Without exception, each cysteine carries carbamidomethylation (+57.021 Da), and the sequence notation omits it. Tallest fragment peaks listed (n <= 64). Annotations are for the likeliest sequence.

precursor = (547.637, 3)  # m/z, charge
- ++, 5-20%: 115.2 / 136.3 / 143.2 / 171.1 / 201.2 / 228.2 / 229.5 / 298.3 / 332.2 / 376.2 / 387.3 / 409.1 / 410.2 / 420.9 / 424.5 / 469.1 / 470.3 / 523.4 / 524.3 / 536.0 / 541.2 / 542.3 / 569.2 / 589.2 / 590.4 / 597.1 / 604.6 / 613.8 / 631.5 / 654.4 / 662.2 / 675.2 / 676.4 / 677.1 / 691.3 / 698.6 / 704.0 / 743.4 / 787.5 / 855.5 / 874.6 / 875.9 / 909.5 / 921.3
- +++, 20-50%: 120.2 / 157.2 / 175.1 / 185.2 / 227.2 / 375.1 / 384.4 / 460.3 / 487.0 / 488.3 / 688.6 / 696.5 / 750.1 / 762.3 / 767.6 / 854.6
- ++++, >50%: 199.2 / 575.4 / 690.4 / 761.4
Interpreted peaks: y7 at 761.4, y6 at 690.4, y5 at 575.4, a2 at 199.2, y7 iso1 at 762.3, y3 at 375.1, y1 at 175.1, y1-H2O at 157.2, y4 at 488.3, b7 at 696.5, b2 at 227.2, b8 2+ at 384.4, b8 at 767.6, y8 at 874.6, b3 at 298.3, y6 iso1 at 691.3, y7-H2O at 743.4
Peptide call: IIAVQGNALADSLAER (99%)
PTMs: none | Chemical formula: C70H121N21O24 | Calculated monoisotopic mass: 1639.8893 Da | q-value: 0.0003 | Observed mass: 1639.889 Da | Order taken from the database: V4-N7, A14-E15

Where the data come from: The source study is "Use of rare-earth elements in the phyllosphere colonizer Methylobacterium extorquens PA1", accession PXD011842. The sample analysed here came from Methylorubrum extorquens PA1. Sample details: strain: PA1; material: bacterial cells. Proteolysis was carried out with trypsin. Acquired on Orbitrap Fusion with HCD. MS2 resolution: low (0.5 m/z tolerance).